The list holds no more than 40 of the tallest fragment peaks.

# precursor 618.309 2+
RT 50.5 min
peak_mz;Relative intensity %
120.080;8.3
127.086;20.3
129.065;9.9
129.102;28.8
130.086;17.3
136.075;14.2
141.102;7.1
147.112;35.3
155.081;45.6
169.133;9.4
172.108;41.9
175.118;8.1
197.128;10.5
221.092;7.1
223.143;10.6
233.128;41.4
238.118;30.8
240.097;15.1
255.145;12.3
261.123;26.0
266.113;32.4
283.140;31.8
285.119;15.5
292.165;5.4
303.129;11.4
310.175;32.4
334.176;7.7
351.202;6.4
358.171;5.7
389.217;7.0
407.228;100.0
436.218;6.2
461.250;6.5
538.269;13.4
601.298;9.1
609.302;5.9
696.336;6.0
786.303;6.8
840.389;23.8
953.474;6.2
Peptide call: (+26)-QQIGSSAMPYK, 90%
Modified residues: an acetaldehyde adduct on the N-terminus | Calculated mass: 1234.6016 Da | Bonds covered: 9 of 10 | Source protein: Adenylosuccinate lyase (ADSL, P30566) | Position in protein: 285-295 | Protein's organism: Homo sapiens | Precursor neutral mass: 1234.603 Da | Order not shown by the fragments: G4-S5
Marked peaks: 127.086 -> a1, 129.102 -> y1-H2O, 130.086 -> y1-NH3, 136.075 -> imm. Y, 147.112 -> y1, 155.081 -> b1, 233.128 -> internal PY-CO, 255.145 -> a2, 261.123 -> internal PY, 266.113 -> b2-NH3, 283.140 -> b2, 292.165 -> y2-H2O, 303.129 -> internal GSSA, 310.175 -> y2, 389.217 -> y3-H2O, 407.228 -> y3, 436.218 -> b4-NH3, 538.269 -> y4, 609.302 -> y5, 696.336 -> y6, 840.389 -> y8, 953.474 -> y9

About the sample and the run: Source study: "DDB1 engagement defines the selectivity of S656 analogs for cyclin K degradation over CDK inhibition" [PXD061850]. The sample was obtained from Homo sapiens. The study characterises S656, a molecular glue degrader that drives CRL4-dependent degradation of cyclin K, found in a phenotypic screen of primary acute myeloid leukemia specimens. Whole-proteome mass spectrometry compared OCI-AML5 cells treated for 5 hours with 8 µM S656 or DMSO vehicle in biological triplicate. Sample details: strain: OCI-AML5; material: cells. Digest: trypsin. Spectra were acquired by HCD fragmentation; the instrument was Q Exactive HF.